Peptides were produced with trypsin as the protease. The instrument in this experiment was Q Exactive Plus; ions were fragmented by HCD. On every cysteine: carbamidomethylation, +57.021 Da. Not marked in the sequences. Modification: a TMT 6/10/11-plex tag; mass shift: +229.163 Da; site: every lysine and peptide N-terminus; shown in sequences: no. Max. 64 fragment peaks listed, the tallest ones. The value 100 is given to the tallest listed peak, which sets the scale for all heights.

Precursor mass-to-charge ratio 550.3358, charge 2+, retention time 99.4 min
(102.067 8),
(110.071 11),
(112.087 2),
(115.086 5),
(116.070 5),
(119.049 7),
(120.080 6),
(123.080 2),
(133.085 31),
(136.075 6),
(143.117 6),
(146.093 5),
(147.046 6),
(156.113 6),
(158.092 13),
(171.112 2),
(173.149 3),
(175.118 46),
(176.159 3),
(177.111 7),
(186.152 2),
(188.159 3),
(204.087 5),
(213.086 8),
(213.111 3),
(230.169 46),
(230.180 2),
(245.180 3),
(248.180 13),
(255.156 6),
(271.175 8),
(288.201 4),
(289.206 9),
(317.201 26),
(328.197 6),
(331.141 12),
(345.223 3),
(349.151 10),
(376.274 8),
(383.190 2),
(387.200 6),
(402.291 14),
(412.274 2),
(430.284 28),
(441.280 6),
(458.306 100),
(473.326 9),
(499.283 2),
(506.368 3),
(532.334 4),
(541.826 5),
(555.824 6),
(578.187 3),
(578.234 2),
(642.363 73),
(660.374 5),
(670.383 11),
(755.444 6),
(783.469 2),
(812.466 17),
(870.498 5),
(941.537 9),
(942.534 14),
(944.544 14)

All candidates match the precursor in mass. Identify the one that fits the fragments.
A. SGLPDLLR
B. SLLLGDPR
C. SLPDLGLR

C
Per candidate, the matched b and y ions number 5 for A, 6 for B and 11 for C.

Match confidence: 0.99
Fragment annotation: 112.087 imm. R-NH3, 143.117 internal LG-CO, 158.092 y1-NH3+, 171.112 internal LG, 175.118 y1+, 213.086 internal PD, 230.169 intact tag, 271.175 y2-NH3+, 288.201 y2+, 289.206 a1+, 317.201 b1+, 328.197 y3-NH3+, 345.223 y3+, 383.190 internal PDLG, 402.291 a2+, 412.274 b2-H2O+, 430.284 b2+, 441.280 y4-NH3+, 458.306 y4+, 541.826 precursor-NH3++, 642.363 b4+, 670.383 y6+, 755.444 b5+, 783.469 y7+, 812.466 b6+